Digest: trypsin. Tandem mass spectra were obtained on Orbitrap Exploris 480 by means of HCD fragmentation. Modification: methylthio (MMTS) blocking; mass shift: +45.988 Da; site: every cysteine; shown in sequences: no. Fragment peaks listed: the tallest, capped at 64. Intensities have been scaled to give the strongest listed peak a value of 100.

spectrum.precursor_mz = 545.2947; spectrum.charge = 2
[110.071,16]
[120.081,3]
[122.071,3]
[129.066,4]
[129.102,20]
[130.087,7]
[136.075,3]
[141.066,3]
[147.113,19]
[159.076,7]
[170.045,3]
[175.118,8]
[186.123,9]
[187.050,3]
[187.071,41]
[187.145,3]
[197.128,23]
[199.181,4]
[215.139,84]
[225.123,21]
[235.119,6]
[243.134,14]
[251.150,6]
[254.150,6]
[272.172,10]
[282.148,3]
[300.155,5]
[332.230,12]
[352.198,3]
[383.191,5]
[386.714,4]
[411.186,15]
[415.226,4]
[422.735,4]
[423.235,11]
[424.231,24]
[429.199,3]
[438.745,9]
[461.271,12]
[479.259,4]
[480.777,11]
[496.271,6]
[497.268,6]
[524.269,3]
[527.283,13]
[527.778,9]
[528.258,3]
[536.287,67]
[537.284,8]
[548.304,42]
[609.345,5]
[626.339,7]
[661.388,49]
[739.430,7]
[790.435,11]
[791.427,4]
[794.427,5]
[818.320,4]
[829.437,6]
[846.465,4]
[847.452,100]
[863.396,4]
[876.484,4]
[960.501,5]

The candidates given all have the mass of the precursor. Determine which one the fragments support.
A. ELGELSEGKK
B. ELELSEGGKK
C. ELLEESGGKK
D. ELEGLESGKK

Best fit: A

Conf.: 99%
Fragment ions:
129.10  y1-H2O
130.09  y1-NH3
147.11  y1
159.08  int. GE-CO
186.12  int. GK
187.07  int. GE
215.14  a2
225.12  b2-H2O
243.13  b2
282.15  b3-H2O
300.16  b3
332.23  y3
386.71  y7-H2O^2
411.19  b4-H2O
415.23  y8-H2O^2
424.23  y8^2
429.20  b4
461.27  y4
524.27  b5-H2O
536.29  precursor-H2O^2
548.30  y5
661.39  y6
790.44  y7
829.44  y8-H2O
847.45  y8